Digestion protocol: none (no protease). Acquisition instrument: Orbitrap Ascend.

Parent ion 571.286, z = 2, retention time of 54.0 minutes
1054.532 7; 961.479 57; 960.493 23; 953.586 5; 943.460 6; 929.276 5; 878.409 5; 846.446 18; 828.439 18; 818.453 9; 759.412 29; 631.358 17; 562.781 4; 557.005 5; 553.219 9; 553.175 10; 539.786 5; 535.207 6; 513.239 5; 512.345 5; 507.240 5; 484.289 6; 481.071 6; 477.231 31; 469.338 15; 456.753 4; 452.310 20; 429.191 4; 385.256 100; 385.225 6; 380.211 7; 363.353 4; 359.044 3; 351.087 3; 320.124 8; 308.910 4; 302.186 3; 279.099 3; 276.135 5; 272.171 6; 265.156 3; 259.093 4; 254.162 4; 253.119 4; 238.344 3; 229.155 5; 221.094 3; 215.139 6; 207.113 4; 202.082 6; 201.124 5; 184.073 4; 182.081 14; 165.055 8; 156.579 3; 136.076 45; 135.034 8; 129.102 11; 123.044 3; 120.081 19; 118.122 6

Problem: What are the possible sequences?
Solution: VERVFQSNY
Match confidence: 99%
Competing matches: none found

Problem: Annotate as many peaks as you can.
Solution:
120.08 → Imm-F
136.08 → Imm-Y
182.08 → y1
201.12 → a2
279.10 → y2-17
380.21 → b6(2+)
385.23 → b3
484.29 → b4
513.24 → y8-17(2+)
562.78 → precursor-17(2+)
631.36 → b5
759.41 → b6
818.45 → a7
828.44 → b7-18
846.45 → b7
943.46 → b8-17
960.49 → b8

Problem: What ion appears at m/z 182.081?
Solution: The peak at m/z 182.081 comes from y1, that is, the last residue (Y), charge 1+.

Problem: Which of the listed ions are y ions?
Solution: y1.

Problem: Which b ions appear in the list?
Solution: b3, b4, b5, b6, b7 and b8.

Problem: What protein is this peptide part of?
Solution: Caprin-1 (CAPRIN1, Q14444), residues 237 to 245.